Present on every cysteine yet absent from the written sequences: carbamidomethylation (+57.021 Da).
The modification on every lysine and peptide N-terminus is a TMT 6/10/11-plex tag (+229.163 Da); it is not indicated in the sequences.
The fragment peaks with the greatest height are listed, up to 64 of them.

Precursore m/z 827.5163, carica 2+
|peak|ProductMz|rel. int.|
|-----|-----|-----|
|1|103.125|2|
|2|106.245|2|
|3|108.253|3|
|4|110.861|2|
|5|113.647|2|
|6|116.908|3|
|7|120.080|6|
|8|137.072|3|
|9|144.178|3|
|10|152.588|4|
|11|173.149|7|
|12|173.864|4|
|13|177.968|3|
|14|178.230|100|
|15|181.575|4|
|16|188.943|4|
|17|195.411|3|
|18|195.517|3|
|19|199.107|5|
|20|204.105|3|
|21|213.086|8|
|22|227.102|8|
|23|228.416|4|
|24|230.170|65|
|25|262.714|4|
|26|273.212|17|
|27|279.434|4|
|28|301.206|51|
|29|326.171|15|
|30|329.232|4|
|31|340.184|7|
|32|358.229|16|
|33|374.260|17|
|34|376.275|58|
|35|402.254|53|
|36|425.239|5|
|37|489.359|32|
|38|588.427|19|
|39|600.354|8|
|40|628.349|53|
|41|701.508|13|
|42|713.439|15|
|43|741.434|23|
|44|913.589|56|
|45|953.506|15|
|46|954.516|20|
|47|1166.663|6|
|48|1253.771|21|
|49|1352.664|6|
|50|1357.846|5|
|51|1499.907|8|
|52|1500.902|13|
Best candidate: ATPEIPDIVLK (99%)
Formula: C71[13C]8H134N14[15N]2O21
Monoisotopic mass: 1653.0119 Da
Matched intensity: 67%
Bond coverage: 8 of 10
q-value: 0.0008
Neutral mass: 1653.018 Da
Order not shown by the fragments: P3-E4, P6-D7
Assignments: 199.107 internal TP | 213.086 internal PD | 227.102 internal PE | 230.170 tag ion | 273.212 a1 | 301.206 b1 | 326.171 internal IPD | 340.184 internal PEI | 374.260 a2 | 376.275 y1 | 402.254 b2 | 425.239 internal PDIV | 489.359 y2 | 588.427 y3 | 600.354 a4 | 628.349 b4 | 701.508 y4 | 713.439 a5 | 741.434 b5 | 913.589 y6 | 953.506 b7

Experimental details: Derived from Rattus norvegicus. Peptides were generated by digestion with trypsin. The mass spectrometer used was Q Exactive, with HCD as the fragmentation method.